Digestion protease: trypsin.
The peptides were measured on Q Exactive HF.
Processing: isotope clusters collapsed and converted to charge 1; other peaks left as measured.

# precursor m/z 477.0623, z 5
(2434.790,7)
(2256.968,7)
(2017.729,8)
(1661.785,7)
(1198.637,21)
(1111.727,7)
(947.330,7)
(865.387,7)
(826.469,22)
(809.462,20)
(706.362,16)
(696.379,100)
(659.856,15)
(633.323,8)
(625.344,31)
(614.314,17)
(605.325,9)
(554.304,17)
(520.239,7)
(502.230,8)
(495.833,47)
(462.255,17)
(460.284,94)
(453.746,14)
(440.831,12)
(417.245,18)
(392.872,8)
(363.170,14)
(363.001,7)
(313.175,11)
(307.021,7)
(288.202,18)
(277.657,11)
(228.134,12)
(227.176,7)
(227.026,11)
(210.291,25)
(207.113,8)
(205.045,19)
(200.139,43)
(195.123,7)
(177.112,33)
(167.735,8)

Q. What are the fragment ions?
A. 288.20 [y2 +LR] | 417.25 [y3 +E] | 554.30 [y4 +H] | 277.66 [y4++] | 625.34 [y5 +A] | 313.18 [y5++] | 696.38 [y6 +A] | 809.46 [y7 +I] | 462.26 [y8++ +N] | 614.31 [b5] | 826.47 [b7 +VI] | 1198.64 [b10 +KDE] | 453.75 [y8-NH3++] | 177.11 [b3-H2O++] | 200.14 [int. IN-CO] | 228.13 [int. IN] | 520.24 [int. KDEF]

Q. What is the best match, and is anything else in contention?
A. {"LKEQDVIKDEFINIAAHELR": 0.99}

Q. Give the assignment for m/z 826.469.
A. The peak at m/z 826.469 comes from b7, that is, the first 7 residues (LKEQDVI), charge 1+.

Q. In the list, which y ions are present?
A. y2, y3, y4, y5, y6, y7 and y8.